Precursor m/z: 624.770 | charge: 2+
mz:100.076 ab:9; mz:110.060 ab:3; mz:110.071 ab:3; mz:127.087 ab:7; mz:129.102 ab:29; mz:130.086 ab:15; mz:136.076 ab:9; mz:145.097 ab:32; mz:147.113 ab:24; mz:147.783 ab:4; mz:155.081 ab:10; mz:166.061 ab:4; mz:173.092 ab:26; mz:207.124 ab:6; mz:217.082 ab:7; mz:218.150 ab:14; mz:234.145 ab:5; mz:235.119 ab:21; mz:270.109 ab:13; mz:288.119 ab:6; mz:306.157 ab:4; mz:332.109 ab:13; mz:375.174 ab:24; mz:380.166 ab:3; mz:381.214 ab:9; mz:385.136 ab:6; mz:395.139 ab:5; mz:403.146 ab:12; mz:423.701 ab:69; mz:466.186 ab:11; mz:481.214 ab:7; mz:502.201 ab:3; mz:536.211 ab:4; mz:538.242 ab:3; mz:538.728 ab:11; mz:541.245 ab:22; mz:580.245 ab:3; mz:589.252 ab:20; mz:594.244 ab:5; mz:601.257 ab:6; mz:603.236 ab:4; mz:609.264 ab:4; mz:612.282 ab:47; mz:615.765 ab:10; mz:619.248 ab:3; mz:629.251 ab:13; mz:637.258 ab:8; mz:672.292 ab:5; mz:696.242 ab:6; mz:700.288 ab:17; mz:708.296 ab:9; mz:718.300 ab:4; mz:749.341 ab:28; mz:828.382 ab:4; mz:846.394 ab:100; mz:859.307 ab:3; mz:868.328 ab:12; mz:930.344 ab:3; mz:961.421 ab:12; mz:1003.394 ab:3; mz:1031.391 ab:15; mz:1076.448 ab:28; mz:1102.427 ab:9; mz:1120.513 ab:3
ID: unassigned

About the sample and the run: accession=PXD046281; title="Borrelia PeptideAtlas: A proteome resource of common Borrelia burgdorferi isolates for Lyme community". The origin of the sample is Borreliella burgdorferi. Recorded for this sample: run type: fraction series; strain: B31-5A4; extract: total proteome, high pH reversed-phase fractionation; fraction: fraction 5.